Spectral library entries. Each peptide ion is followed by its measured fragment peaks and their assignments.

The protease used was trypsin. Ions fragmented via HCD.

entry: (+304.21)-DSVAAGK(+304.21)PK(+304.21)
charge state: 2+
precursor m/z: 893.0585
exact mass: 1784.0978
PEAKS
174.153 (1)
175.119 (1)
175.157 (2)
179.170 (3)
180.545 (2)
230.170 (23)
232.177 (5)
233.180 (12)
240.134 (2)
305.215 (20) [intact tag]
322.241 (1)
388.235 (1)
388.288 (18)
420.242 (29) [b1]
451.320 (7) [y1]
479.280 (2) [a2]
490.332 (5) [int. GK(+304.21)]
504.253 (2)
507.274 (16) [b2]
519.353 (4) [y4^2+]
530.363 (3) [y2-H2O]
547.371 (3)
548.338 (1)
548.373 (100) [y2]
554.870 (4) [y5^2+]
561.368 (4) [int. AGK(+304.21)]
578.347 (10) [a3]
588.331 (3) [b3-H2O]
590.390 (6) [y6^2+]
605.378 (3)
606.342 (21) [b3]
619.374 (16) [b7^2+]
632.405 (5) [int. AAGK(+304.21)]
649.385 (2) [a4]
677.379 (24) [b4]
683.440 (12) [y8^2+]
719.346 (2)
720.425 (2) [a5]
731.477 (1)
740.953 (4)
748.415 (19) [b5]
776.969 (1)
778.479 (1)
790.509 (1)
805.438 (8) [b6]
818.506 (6)
822.465 (10)
845.504 (3)
846.507 (3)
876.562 (2)
877.561 (4)
879.575 (2)
880.572 (3)
882.578 (2)
884.052 (6) [prec-H2O^2+]
933.527 (3)
947.597 (2)
948.597 (3)
950.610 (1)
951.610 (2)
952.612 (2)
980.675 (6) [y3]
1005.566 (1)
1008.579 (3)
1019.630 (2)
1022.645 (2)
1037.697 (20) [y4]
1076.605 (5)
1077.604 (11)
1080.616 (8)
1081.618 (9)
1108.734 (16) [y5]
1179.773 (16) [y6]
1204.738 (2)
1205.736 (4)
1208.745 (3)
1209.747 (13) [a7]
1236.737 (1)
1237.741 (39) [b7]
1278.842 (3) [y7]
1320.767 (1)
1352.798 (1)
1365.873 (13) [y8]
1392.796 (2)
1398.822 (2)
1462.844 (2)
1464.830 (3)
1470.858 (3)
1472.862 (2)
1474.869 (2)
1480.900 (5)
1552.933 (4)
1555.945 (6)
1606.953 (4)
1609.964 (2)
1610.972 (2)
1623.971 (21)
1624.970 (43)
1627.982 (30)
1628.985 (34)
Confidence in the match: secure, 99%

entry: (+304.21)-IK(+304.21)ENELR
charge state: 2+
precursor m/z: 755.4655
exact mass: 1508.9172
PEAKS
110.072 (2)
112.087 (3) [immonium R-NH3]
116.071 (2)
149.971 (3)
149.978 (2)
150.089 (1)
150.305 (2)
150.313 (2)
150.417 (2)
150.424 (2)
150.528 (2)
150.536 (2)
158.093 (3) [y1-NH3]
175.119 (36) [y1]
179.170 (1)
230.170 (17)
232.177 (4)
233.181 (5)
271.177 (2) [y2-NH3]
288.203 (34) [y2]
304.231 (1)
305.215 (9) [intact tag]
388.287 (3)
390.304 (5) [a1]
403.231 (3)
417.247 (2) [y3]
418.299 (9) [b1]
420.241 (5)
451.321 (2)
514.263 (5) [y4-NH3]
518.237 (2)
531.289 (17) [y4]
532.269 (3)
603.364 (2)
608.862 (2)
611.868 (6) [b5^2+]
644.381 (1)
658.378 (2)
660.332 (4) [y5]
668.410 (3) [b6^2+]
677.415 (3)
691.340 (5)
701.894 (10)
725.450 (6)
734.953 (1)
737.516 (2)
738.443 (2)
746.459 (3) [prec-H2O^2+]
746.953 (20) [prec-NH3^2+]
850.602 (4) [b2]
918.518 (2)
979.646 (5) [b3]
1061.589 (1)
1062.595 (2)
1065.603 (2)
1066.604 (3)
1075.605 (2) [y6-NH3]
1091.634 (2)
1092.636 (6) [y6]
1093.679 (2) [b4]
1175.673 (3)
1177.673 (2)
1178.674 (3)
1179.675 (3)
1193.686 (2)
1194.737 (4) [a5]
1195.701 (2)
1196.697 (2)
1197.704 (2)
1198.684 (2)
1201.666 (2)
1205.720 (5)
1222.730 (11) [b5]
1242.646 (2)
1245.656 (2)
1246.654 (3)
1262.738 (4)
1277.754 (4)
1280.761 (14)
1281.749 (4)
1289.755 (4)
1292.767 (4)
1293.764 (4)
1295.764 (2)
1307.814 (2)
1317.748 (2)
1318.749 (3)
1319.755 (3)
1331.764 (10)
1332.762 (13)
1334.776 (7)
1335.779 (18)
1348.790 (36)
1349.788 (91)
1352.800 (91)
1354.804 (100)
1362.776 (2)
1377.788 (4)
1378.787 (6)
1380.792 (8)
Confidence in the match: secure, 99%

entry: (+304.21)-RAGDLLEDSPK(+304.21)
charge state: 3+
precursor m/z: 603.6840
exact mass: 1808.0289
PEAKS
102.055 (5) [immonium E]
110.072 (11)
157.097 (6) [int. SP-CO]
185.092 (4) [int. SP]
222.157 (4)
230.170 (27)
231.162 (5) [b1^2+]
233.181 (6)
244.166 (8)
274.690 (36) [y2^2+]
294.195 (4)
301.186 (4)
303.704 (4)
304.196 (5)
305.214 (16) [intact tag]
316.712 (14)
319.210 (9)
352.203 (5)
352.704 (100) [b4^2+]
374.221 (4)
387.237 (5)
388.235 (8)
388.288 (10)
391.248 (17)
393.255 (10)
406.242 (4)
409.246 (14) [b5^2+]
419.242 (4)
419.294 (4)
444.289 (6)
451.320 (56) [y1]
451.791 (17)
461.316 (6) [b1]
465.789 (14) [b6^2+]
478.279 (7)
516.312 (13)
530.310 (23) [b7^2+]
539.317 (4)
543.266 (4)
544.265 (7)
547.276 (17)
547.371 (5)
548.373 (89) [y2]
551.831 (9)
572.348 (4) [b3-NH3]
575.268 (5)
587.322 (4)
587.823 (99) [b8^2+]
597.680 (4) [prec-H2O^3+]
606.401 (4)
607.384 (4)
617.342 (9)
617.395 (5) [y3-H2O]
622.335 (7) [b9-H2O^2+]
631.339 (18) [b9^2+]
632.417 (4)
635.405 (44) [y3]
679.867 (4) [b10^2+]
687.375 (44) [b4-NH3]
688.872 (4)
704.401 (53) [b4]
750.432 (16) [y4]
752.919 (8)
781.431 (4)
790.440 (8)
800.459 (28) [b5-NH3]
815.945 (4)
817.493 (10) [b5]
817.951 (10)
824.454 (9)
824.953 (20)
826.459 (46)
833.469 (6)
861.463 (4) [y5-H2O]
879.475 (10) [y5]
902.486 (5)
902.575 (9) [a6]
913.544 (7) [b6-NH3]
930.570 (8) [b6]
1013.505 (5)
1014.503 (13)
1017.514 (25)
1031.618 (8) [a7]
1045.510 (5)
1059.616 (11) [b7]
1102.654 (7)
1105.644 (6) [y7]
1157.614 (7) [b8-NH3]
1174.640 (60) [b8]
1233.677 (10) [a9]
1243.661 (6) [b9-H2O]
1261.672 (12) [b9]
1376.738 (4)
1477.767 (4)
1486.766 (5)
1488.762 (8)
1494.786 (20)
1496.795 (12)
1498.800 (11)
1522.783 (5)
Confidence in the match: secure, 99%

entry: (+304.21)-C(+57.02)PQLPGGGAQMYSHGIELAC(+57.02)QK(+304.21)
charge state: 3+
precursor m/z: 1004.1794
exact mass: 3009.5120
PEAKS
101.072 (3) [immonium Q]
110.072 (30) [immonium H]
136.076 (5) [immonium Y]
175.119 (5)
195.088 (5) [int. HG]
225.098 (5) [int. SH]
226.119 (15) [int. PQ]
230.170 (25)
232.177 (6)
233.180 (8)
248.194 (4)
269.125 (7) [int. PGGG]
282.120 (5) [int. SHG]
305.215 (21) [intact tag]
312.167 (3)
339.203 (8) [int. PQL]
340.161 (11) [int. PGGGA]
345.682 (6)
357.188 (6)
374.237 (7)
380.157 (3)
388.288 (7)
402.224 (4)
418.299 (7)
437.250 (21) [a1]
451.320 (48) [y1]
464.243 (6)
465.246 (94) [b1]
468.220 (22) [int. PGGGAQ]
468.277 (4)
522.358 (6)
562.353 (4) [y2-NH3]
579.325 (3)
579.379 (14) [y2]
596.338 (3)
599.260 (9)
626.928 (9)
662.364 (10) [a3]
680.371 (12) [y9^2+]
689.354 (4)
690.357 (52) [b3]
701.350 (5)
739.410 (32) [y3]
762.323 (5)
775.446 (22) [a4]
789.516 (5)
790.519 (13)
802.438 (7)
803.441 (100) [b4]
810.447 (37) [y4]
824.447 (5)
849.356 (4)
885.922 (4) [b14-H2O^2+]
894.926 (3) [b14^2+]
923.438 (13) [b15^2+]
923.530 (20) [y5]
957.513 (5) [b6]
958.420 (5)
965.981 (5)
979.980 (7) [b16^2+]
986.412 (6)
998.504 (4) [prec-NH3^3+]
1014.532 (4) [b7]
1034.562 (4) [y6-H2O]
1043.438 (6)
1044.508 (11) [b17^2+]
1052.575 (29) [y6]
1071.556 (5) [b8]
1096.032 (4) [y18-NH3^2+]
1101.041 (5) [b18^2+]
1104.548 (22) [y18^2+]
1128.523 (3)
1136.557 (4) [b19^2+]
1142.596 (10) [b9]
1156.518 (4)
1161.084 (6) [y19^2+]
1165.658 (11) [y7]
1182.606 (6)
1222.680 (38) [y8]
1270.656 (10) [b10]
1273.648 (9) [y21^2+]
1285.562 (8)
1324.607 (3)
1359.736 (11) [y9]
1381.629 (4)
1398.653 (5)
1401.697 (8) [b11]
1446.769 (13) [y10]
1447.754 (3)
1469.676 (3)
1564.751 (6) [b12]
1609.841 (6) [y11]
1651.793 (5) [b13]
1740.862 (3) [y12]
1845.881 (3) [b15]
1849.902 (4)
1850.933 (3) [y13-H2O]
1851.914 (4) [y13-NH3]
2051.946 (3)
2208.088 (7) [y18]
Confidence in the match: secure, 99%